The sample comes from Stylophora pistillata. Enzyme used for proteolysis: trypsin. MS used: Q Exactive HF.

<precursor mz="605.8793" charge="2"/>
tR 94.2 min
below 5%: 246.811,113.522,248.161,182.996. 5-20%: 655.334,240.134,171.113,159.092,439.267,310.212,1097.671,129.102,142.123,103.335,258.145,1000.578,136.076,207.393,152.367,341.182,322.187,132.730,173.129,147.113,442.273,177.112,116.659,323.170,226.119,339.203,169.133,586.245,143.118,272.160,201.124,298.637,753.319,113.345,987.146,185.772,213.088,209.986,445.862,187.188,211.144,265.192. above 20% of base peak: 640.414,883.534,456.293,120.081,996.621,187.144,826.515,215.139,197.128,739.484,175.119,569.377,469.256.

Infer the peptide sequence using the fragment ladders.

Since the precursor at m/z 605.8793 has charge 2+, its neutral mass is 1209.744 Da.

Stepping through the y ions from the C-terminus, beginning from water plus a proton (19.018):
y1 175.119: +156.101 = R
y? 456.293: +281.174 = an open gap
y? 569.377: +113.084 = L/I
y? 640.414: +71.037 = A
y? 739.484: +99.070 = V
y? 826.515: +87.031 = S
y? 883.534: +57.019 = G
y? 996.621: +113.087 = L/I
y? 1097.671: +101.050 = T
Remaining mass between the last y ion and MH+: 113.08 = L/I

Result: LTLGSVAL<gap 281.174>R, incomplete where a mass is shown. L is written for L/I.

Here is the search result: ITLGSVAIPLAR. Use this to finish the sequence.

281.174 = PLA (calculated 281.174)
The peptide's calculated mass is 1209.745 Da.

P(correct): 0.99
Assigned peaks: internal LG-CO at 143.118; internal LG at 171.113; y1+ at 175.119; a2+ at 187.144; b2-H2O+ at 197.128; internal IP at 211.144; b2+ at 215.139; internal LGS-H2O at 240.134; internal LGS at 258.145; internal TLG at 272.160; b3-H2O+ at 310.212; y4-NH3+ at 439.267; y9++ at 442.273; y4+ at 456.293; y5+ at 569.377; y6+ at 640.414; y7+ at 739.484; y8+ at 826.515; y9+ at 883.534; y10+ at 996.621; y11+ at 1097.671